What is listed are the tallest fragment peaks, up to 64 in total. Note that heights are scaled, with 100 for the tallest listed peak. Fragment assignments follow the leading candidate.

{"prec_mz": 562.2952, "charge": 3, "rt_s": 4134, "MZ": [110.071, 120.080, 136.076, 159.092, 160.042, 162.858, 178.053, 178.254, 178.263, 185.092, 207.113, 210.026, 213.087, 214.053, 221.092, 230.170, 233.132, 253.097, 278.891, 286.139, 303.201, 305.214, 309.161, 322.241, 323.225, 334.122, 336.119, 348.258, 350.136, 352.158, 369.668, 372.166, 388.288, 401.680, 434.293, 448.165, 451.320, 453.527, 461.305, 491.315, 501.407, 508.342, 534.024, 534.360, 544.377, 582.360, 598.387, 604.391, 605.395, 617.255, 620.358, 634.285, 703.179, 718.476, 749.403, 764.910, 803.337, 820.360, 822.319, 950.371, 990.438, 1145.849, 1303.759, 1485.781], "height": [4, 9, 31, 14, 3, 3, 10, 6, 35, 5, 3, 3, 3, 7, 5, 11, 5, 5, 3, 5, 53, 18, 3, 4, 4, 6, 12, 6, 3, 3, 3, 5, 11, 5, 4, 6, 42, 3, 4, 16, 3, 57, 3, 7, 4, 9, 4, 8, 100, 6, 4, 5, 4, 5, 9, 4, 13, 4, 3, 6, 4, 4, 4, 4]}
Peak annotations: immonium Y 136.076, immonium W 159.092, b2 221.092, internal GDL 286.139, y3(2+) 303.201, cleaved tag 305.214, internal WM[Oxidation] 334.122, b3 336.119, internal ANW 372.166, y1-17 434.293, internal NWM[Oxidation] 448.165, y1 451.320, y2-17 491.315, y2 508.342, y3 605.395, b6-17 617.255, b6 634.285, y4 718.476, b7-17 803.337, b7 820.360, b8-17 950.371
Putative peptide: YGDLANWM[Oxidation]IPGK[TMTpro]
Confidence in the match: very high
Mods: oxidation on M8 and a TMTpro tag on K12
Monoisotopic mass: 1683.8615 Da
Share of listed intensity explained: 63%
Bond coverage: 8 of 11
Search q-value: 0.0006
Source protein: Succinyl-CoA:3-ketoacid coenzyme A transferase 1, mitochondrial (Oxct1, Q9D0K2)

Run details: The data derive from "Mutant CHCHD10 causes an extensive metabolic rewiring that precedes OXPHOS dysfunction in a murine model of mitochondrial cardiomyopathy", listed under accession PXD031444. The sample analysed here came from Mus musculus. Recorded for this sample: material: heart. Cleaved with trypsin. Mass spectrometer Orbitrap Fusion Lumos, fragmentation HCD.